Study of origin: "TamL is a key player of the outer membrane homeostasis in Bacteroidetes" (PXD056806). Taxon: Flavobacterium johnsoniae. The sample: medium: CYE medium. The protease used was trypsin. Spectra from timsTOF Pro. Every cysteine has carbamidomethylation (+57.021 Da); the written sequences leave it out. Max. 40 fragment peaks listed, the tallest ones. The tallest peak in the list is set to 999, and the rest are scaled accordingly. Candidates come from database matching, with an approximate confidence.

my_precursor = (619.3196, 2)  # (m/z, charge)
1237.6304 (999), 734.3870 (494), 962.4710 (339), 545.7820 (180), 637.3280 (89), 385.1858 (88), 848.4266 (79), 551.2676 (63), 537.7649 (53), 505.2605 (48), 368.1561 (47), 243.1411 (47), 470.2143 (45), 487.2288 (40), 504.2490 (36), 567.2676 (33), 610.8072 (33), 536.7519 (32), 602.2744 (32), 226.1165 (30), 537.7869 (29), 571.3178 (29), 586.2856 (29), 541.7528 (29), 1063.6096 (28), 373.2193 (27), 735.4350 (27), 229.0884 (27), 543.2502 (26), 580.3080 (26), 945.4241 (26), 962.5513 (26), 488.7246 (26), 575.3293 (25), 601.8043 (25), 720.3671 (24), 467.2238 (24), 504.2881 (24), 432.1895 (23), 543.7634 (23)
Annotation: 467.2238 [y3+ +YER], 580.3080 [y4+ +L], 637.3280 [y5+ +G], 734.3870 [y6+ +P], 848.4266 [y7+ +N], 962.4710 [y8+ +N], 545.7820 [y9++ +K], 504.2490 [b4+], 945.4241 [y8-NH3+], 487.2288 [b4-NH3+], 610.8072 [p-NH3++], 1237.6304 [p+]
Proposed peptide: FKNNPGLYER (0.99)
Molecular formula: C56H84N16O16; Error: -0.4 ppm; Matched intensity: 71%; Bonds covered: 7 of 9; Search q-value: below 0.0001; Protein: Surface antigen (SAMN05444388_101477, A0A1M5GMC7); Position in protein: 88-97; Taxon: Flavobacterium johnsoniae; Precursor neutral mass: 1236.625 Da; Residues whose order the peaks leave open: Y8-R10